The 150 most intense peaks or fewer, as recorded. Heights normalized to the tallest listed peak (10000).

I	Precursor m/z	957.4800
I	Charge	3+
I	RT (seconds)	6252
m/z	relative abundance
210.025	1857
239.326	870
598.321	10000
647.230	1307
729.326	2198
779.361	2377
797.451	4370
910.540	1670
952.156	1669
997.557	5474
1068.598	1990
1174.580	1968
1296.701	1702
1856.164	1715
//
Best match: AMEEWNGKELEGTVVEASLAKPPQEK
Chance of being right: 60%
Alternatives: none close
Peaks accounted for:
598.32,y5
729.33,b13-H2O^2
779.36,b14-NH3^2
797.45,y7
910.54,y8
997.56,y9
1068.60,y10
1296.70,y12

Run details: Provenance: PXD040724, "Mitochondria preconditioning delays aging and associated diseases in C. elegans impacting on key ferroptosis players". The biological source of the sample is Caenorhabditis elegans. Sample conditions: material: whole worms; extract: tryptic digest of worm lysate. The digesting enzyme was trypsin. The instrument in this experiment was Q Exactive.